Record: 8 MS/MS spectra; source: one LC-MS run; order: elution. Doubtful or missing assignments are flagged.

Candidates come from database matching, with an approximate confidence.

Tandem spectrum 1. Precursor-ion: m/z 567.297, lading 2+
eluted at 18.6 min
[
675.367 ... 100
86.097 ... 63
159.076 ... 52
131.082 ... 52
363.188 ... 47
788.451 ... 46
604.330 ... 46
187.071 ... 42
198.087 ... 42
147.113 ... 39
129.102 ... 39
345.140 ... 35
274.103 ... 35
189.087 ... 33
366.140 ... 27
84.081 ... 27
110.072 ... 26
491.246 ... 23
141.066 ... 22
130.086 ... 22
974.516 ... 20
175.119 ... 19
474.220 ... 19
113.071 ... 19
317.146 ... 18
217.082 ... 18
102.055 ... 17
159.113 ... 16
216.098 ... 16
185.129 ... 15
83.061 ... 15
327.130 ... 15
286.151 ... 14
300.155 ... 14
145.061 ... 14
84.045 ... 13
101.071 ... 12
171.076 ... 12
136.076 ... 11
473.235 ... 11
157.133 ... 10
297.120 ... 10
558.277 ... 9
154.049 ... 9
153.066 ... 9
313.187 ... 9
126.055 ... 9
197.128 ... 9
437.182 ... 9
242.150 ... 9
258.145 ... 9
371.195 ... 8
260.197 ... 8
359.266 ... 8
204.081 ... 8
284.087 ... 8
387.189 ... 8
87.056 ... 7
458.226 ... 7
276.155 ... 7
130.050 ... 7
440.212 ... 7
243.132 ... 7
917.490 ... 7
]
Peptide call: ASGEIALQSEK selected as M+1 (high, 99%)
Peak labels: 84.045 -> imm E-H2O | 84.081 -> imm K-NH3 | 86.097 -> imm L/I | 101.071 -> imm Q | 102.055 -> imm E | 129.102 -> y1-H2O | 130.086 -> y1-NH3 | 131.082 -> a2 | 141.066 -> b2-H2O | 145.061 -> int. SG | 147.113 -> y1 | 157.133 -> int. IA-CO | 159.076 -> b2 | 185.129 -> int. IA | 187.071 -> int. GE | 189.087 -> int. SE-CO | 198.087 -> b3-H2O | 216.098 -> b3 | 217.082 -> int. SE | 242.150 -> int. LQ | 243.132 -> int. EI | 258.145 -> y2-H2O | 274.103 -> int. SGE | 276.155 -> y2 | 300.155 -> int. GEI | 313.187 -> int. ALQ | 317.146 -> a4 | 327.130 -> b4-H2O | 345.140 -> b4 | 363.188 -> y3 | 371.195 -> int. GEIA | 387.189 -> int. SGEI | 440.212 -> b5-H2O | 458.226 -> b5 | 473.235 -> y4-H2O | 474.220 -> y4-NH3 | 491.246 -> y4 | 558.277 -> precursor-NH3(2+) | 604.330 -> y5 | 675.367 -> y6 | 788.451 -> y7 | 917.490 -> y8 | 974.516 -> y9

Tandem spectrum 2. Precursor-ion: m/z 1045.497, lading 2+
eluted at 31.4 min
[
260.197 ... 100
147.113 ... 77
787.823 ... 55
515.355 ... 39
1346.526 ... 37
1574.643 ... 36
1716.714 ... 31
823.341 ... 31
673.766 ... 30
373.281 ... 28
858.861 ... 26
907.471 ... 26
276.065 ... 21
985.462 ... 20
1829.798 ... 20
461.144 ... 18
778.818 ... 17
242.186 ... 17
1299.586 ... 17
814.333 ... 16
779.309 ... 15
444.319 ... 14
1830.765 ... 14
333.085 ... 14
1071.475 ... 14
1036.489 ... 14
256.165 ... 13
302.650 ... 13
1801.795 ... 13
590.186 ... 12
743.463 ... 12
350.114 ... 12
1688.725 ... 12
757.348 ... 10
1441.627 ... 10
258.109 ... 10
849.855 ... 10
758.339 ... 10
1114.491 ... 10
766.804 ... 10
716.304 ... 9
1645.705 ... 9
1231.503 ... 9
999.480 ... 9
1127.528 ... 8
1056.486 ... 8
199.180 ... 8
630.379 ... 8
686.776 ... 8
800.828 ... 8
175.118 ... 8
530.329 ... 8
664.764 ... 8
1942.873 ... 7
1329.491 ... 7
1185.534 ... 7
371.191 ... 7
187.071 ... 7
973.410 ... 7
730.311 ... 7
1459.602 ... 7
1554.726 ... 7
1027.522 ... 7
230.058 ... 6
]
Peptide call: C[+57.0215]DGQEGGLREEDIDAAILK selected as M+1 (high, 99%)
Peak labels: 147.113 -> y1 | 187.071 -> int. EG | 242.186 -> y2-H2O | 256.165 -> int. AAI | 258.109 -> int. QE | 260.197 -> y2 | 276.065 -> b2 | 333.085 -> b3 | 371.191 -> int. IDAA | 373.281 -> y3 | 444.319 -> y4 | 461.144 -> b4 | 515.355 -> y5 | 590.186 -> b5 | 630.379 -> y6 | 664.764 -> b12-H2O(2+) | 673.766 -> b12(2+) | 730.311 -> b13(2+) | 743.463 -> y7 | 778.818 -> b14-H2O(2+) | 779.309 -> b14-NH3(2+) | 787.823 -> b14(2+) | 814.333 -> b15-H2O(2+) | 823.341 -> b15(2+) | 849.855 -> b16-H2O(2+) | 858.861 -> b16(2+) | 907.471 -> y17(2+) | 973.410 -> b9 | 1036.489 -> precursor-NH3(2+) | 1231.503 -> b11 | 1329.491 -> b12-NH3 | 1346.526 -> b12 | 1459.602 -> b13 | 1574.643 -> b14 | 1688.725 -> a16 | 1716.714 -> b16 | 1801.795 -> a17 | 1829.798 -> b17 | 1942.873 -> b18

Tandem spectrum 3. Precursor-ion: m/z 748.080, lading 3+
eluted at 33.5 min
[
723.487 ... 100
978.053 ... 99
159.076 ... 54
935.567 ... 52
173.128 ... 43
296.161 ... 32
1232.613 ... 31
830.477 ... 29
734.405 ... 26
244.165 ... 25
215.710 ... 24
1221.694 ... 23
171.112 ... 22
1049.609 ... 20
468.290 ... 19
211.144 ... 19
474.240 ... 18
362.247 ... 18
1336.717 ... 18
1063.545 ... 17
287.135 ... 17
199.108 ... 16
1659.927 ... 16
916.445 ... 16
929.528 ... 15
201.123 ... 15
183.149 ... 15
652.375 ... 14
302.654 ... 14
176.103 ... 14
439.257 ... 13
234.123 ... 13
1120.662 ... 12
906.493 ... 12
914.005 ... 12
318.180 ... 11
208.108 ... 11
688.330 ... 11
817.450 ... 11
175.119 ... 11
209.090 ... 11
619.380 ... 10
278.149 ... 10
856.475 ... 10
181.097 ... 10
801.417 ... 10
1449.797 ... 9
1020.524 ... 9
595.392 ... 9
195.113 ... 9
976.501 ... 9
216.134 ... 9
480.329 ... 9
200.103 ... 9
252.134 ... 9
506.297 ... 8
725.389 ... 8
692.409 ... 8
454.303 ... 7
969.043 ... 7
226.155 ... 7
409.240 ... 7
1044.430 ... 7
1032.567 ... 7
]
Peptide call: SAQPPTPLLDTANPDIRPLPK selected as M+1 (high, 99%)
Peak labels: 159.076 -> b2 | 171.112 -> int. PT-CO | 181.097 -> int. PT-H2O | 183.149 -> int. PL-CO | 195.113 -> int. PP | 199.108 -> int. PT | 200.103 -> int. AQ | 211.144 -> int. PL | 226.155 -> y2-H2O | 244.165 -> y2 | 278.149 -> int. PPT-H2O | 287.135 -> b3 | 296.161 -> int. PPT | 362.247 -> y6(2+) | 439.257 -> int. PLLD | 454.303 -> y4 | 468.290 -> y8(2+) | 480.329 -> int. IRPL | 506.297 -> int. PPTPL | 619.380 -> int. PPTPLL | 652.375 -> y18(3+) | 692.409 -> int. PDIRPL | 723.487 -> y6 | 830.477 -> y15(2+) | 929.528 -> y17(2+) | 935.567 -> y8 | 969.043 -> y18-H2O(2+) | 978.053 -> y18(2+) | 1020.524 -> b10 | 1049.609 -> y9 | 1120.662 -> y10 | 1221.694 -> y11 | 1336.717 -> y12 | 1449.797 -> y13 | 1659.927 -> y15

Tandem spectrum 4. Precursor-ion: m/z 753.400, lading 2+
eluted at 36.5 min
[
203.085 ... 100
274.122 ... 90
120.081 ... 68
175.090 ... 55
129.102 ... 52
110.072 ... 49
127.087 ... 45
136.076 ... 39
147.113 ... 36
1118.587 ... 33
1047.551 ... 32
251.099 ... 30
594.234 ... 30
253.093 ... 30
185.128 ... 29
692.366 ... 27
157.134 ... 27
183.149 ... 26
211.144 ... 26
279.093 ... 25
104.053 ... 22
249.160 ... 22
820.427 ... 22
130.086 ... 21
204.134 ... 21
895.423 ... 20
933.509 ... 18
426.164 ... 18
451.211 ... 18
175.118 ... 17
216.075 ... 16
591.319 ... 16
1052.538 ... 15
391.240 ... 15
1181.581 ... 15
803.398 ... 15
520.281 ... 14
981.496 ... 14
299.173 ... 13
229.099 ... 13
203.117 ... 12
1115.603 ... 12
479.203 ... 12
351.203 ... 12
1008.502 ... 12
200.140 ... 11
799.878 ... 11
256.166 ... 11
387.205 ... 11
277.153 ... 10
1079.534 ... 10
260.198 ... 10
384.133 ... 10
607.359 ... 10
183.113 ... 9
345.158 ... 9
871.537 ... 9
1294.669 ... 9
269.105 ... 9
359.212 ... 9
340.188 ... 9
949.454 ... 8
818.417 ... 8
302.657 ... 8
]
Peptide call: LPLEASATDFTLAR selected as M+1 (medium, 75%)
Peak labels: 120.081 -> imm F | 175.118 -> y1 | 183.149 -> a2 | 211.144 -> b2 | 607.359 -> y5 | 981.496 -> y9 | 1052.538 -> y10 | 1181.581 -> y11 | 1294.669 -> y12

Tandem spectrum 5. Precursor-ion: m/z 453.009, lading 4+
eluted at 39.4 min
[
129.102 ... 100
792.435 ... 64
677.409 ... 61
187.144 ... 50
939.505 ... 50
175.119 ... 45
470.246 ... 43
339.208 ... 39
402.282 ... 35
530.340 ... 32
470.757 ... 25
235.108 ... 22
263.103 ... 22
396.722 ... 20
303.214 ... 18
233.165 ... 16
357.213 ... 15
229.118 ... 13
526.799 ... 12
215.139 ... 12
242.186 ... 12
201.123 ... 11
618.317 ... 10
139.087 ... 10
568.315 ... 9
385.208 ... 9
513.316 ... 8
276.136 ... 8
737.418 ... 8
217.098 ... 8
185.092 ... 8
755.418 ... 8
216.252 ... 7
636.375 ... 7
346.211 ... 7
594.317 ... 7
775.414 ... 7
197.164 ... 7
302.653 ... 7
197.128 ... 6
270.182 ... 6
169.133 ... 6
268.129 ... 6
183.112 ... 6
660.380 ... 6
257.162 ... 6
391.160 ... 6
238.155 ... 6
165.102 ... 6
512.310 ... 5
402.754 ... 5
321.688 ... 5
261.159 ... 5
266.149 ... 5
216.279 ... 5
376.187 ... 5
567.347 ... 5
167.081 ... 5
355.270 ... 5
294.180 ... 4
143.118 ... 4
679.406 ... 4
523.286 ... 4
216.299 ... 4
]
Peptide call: IKIDPSTLFDFQVKR selected as M+2 (high, 99%)
Peak labels: 167.081 -> int. PS-H2O | 169.133 -> b3-H2O(2+) | 175.119 -> y1 | 185.092 -> int. PS | 187.144 -> int. TL-CO | 197.128 -> int. TL-H2O | 201.123 -> int. ID-CO | 215.139 -> int. TL | 229.118 -> int. ID | 233.165 -> int. LF-CO | 235.108 -> int. FD-CO | 242.186 -> b2 | 257.162 -> y4-NH3(2+) | 261.159 -> int. LF | 263.103 -> int. FD | 276.136 -> int. FQ | 303.214 -> y2 | 339.208 -> y5(2+) | 355.270 -> b3 | 357.213 -> int. KID | 376.187 -> int. LFD | 391.160 -> int. DFQ | 396.722 -> y6(2+) | 402.282 -> y3 | 513.316 -> y4-NH3 | 526.799 -> y8(2+) | 530.340 -> y4 | 567.347 -> b5 | 568.315 -> y9-H2O(2+) | 636.375 -> b6-H2O | 660.380 -> y5-NH3 | 677.409 -> y5 | 737.418 -> b7-H2O | 775.414 -> y6-NH3 | 792.435 -> y6 | 939.505 -> y7

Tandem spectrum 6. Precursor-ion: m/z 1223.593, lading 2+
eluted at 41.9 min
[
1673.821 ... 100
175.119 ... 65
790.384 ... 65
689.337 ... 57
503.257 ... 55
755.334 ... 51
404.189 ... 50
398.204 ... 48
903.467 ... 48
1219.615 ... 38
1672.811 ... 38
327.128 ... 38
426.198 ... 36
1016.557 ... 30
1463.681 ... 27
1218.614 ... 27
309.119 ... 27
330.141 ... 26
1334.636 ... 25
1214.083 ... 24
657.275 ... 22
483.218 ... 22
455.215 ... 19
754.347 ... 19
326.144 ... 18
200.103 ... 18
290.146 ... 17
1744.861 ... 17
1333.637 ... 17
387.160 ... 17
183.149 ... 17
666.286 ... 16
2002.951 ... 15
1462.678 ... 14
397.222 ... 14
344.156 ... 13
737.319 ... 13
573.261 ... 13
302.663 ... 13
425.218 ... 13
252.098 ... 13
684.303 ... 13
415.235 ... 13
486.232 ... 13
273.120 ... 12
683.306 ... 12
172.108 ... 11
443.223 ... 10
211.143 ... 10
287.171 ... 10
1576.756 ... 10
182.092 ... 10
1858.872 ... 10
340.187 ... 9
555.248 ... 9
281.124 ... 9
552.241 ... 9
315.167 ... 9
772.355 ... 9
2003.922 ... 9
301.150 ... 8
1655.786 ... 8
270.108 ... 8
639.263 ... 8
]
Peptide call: QASGVGSNAPIEDSDILTWVNDR selected as M+2 (high, 99%)
Peak labels: 172.108 -> a2 | 175.119 -> y1 | 182.092 -> b2-H2O | 183.149 -> int. PI-CO | 200.103 -> b2 | 211.143 -> int. PI | 270.108 -> b3-NH3 | 273.120 -> y2-NH3 | 290.146 -> y2 | 301.150 -> int. SGVG | 315.167 -> int. ASGV | 326.144 -> b4-H2O | 327.128 -> b4-NH3 | 330.141 -> int. GSNA | 340.187 -> int. PIE | 344.156 -> b4 | 387.160 -> y3-NH3 | 404.189 -> y3 | 425.218 -> b5-H2O | 426.198 -> b5-NH3 | 443.223 -> b5 | 455.215 -> int. PIED | 483.218 -> b6-NH3 | 486.232 -> y4-NH3 | 503.257 -> y4 | 657.275 -> int. PIEDSD | 683.306 -> b8-H2O | 684.303 -> b8-H2O M+1 | 689.337 -> y5 | 754.347 -> b9-H2O | 755.334 -> b9-NH3 | 772.355 -> b9 | 790.384 -> y6 | 903.467 -> y7 | 1016.557 -> y8 | 1214.083 -> precursor-NH3(2+) | 1218.614 -> y10 | 1219.615 -> y10 M+1 | 1333.637 -> y11 | 1334.636 -> y11 M+1 | 1462.678 -> y12 | 1463.681 -> y12 M+1 | 1655.786 -> y14-NH3 | 1672.811 -> y14 | 1673.821 -> y14 M+1

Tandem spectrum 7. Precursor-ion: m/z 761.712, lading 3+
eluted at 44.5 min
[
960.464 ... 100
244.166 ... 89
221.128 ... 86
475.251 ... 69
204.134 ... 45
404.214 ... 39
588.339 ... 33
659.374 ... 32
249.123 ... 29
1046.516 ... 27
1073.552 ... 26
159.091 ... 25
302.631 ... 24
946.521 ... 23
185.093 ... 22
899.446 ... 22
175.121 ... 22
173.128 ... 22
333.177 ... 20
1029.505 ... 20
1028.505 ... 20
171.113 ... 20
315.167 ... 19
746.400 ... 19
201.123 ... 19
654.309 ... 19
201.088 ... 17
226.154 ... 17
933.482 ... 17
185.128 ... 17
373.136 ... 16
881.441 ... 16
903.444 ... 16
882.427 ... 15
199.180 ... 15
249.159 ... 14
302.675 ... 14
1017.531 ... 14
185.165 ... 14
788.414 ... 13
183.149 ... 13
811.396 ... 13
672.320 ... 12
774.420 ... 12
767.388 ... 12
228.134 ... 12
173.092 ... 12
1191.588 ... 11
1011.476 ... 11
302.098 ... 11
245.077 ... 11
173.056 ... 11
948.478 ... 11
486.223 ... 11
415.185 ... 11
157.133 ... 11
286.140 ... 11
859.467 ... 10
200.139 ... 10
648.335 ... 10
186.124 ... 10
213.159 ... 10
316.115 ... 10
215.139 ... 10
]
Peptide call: LGTGLDDLNFYIGDEAIAAEGK selected as M+1 (high, 99%)
Peak labels: 157.133 -> int. AI-CO | 171.113 -> b2 | 173.056 -> int. GD | 173.092 -> int. EA-CO | 185.128 -> int. AI | 186.124 -> y2-H2O | 200.139 -> int. LN-CO | 201.088 -> int. EA | 204.134 -> y2 | 228.134 -> int. LN | 244.166 -> a3 | 245.077 -> int. DE | 286.140 -> int. GLD | 302.098 -> int. GDE | 315.167 -> y3-H2O | 316.115 -> int. DEA | 333.177 -> y3 | 373.136 -> int. GDEA | 404.214 -> y4 | 415.185 -> int. IGDE | 475.251 -> y5 | 588.339 -> y6 | 654.309 -> b7-H2O | 659.374 -> y7 | 672.320 -> b7 | 767.388 -> b8-H2O | 788.414 -> y8 | 881.441 -> b9-H2O | 882.427 -> b9-NH3 | 899.446 -> b9 | 903.444 -> y9 | 960.464 -> y10 | 1028.505 -> b10-H2O | 1029.505 -> b10-H2O M+1 | 1046.516 -> b10 | 1073.552 -> y11

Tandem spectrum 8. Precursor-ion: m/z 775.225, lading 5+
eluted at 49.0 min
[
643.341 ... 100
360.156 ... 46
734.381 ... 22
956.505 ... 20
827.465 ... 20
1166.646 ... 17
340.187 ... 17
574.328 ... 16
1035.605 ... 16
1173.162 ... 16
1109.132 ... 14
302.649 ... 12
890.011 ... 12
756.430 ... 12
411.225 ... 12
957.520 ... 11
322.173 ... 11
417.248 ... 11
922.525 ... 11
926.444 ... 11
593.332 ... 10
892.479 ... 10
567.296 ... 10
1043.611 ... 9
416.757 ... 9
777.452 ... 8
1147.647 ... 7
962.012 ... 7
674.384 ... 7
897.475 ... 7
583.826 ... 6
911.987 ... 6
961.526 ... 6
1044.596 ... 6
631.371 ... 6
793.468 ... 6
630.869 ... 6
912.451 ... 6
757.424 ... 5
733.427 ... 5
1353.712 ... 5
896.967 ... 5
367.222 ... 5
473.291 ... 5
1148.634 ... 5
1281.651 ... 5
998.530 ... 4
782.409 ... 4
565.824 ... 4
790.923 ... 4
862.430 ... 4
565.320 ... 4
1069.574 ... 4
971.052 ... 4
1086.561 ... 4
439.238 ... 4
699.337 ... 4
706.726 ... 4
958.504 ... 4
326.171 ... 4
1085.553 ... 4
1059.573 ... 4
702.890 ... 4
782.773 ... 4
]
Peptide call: KPLVGTHVISDISGFKVPPLMQPFDPLEAIPELER selected as M+2 (high, 99%)
Peak labels: 322.173 -> y5(2+) | 326.171 -> int. DPL | 340.187 -> int. PLE | 360.156 -> int. PFD | 367.222 -> b7(2+) | 411.225 -> int. PLEA | 416.757 -> b8(2+) | 417.248 -> y3 | 439.238 -> int. PPLM | 473.291 -> b9(2+) | 565.320 -> b11-H2O(2+) | 565.824 -> b11-NH3(2+) | 567.296 -> int. PPLMQ | 574.328 -> b11(2+) | 583.826 -> y10(2+) | 630.869 -> b12(2+) | 631.371 -> b12(2+) M+1 | 643.341 -> y5 | 674.384 -> b13(2+) | 699.337 -> int. PFDPLE | 702.890 -> b14(2+) | 733.427 -> b7 | 756.430 -> y6 | 827.465 -> y7 | 890.011 -> b17(2+) | 956.505 -> y8 | 1043.611 -> b20(2+) | 1069.574 -> y9 | 1109.132 -> b21(2+) | 1147.647 -> b11 | 1148.634 -> y10-H2O | 1166.646 -> y10 | 1173.162 -> b22(2+) | 1281.651 -> y11 | 1353.712 -> y24-NH3(2+)

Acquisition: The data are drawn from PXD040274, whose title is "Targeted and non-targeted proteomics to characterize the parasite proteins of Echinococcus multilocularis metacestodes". Origin (species): Echinococcus multilocularis. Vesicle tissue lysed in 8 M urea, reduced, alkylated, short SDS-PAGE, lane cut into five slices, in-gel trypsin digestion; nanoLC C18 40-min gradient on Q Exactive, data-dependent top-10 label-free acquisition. Conditions of this sample: material: metacestode vesicle tissue; method: nanoLC C18, Q Exactive, data-dependent label-free. enzyme=trypsin. Peptide fragmentation: HCD.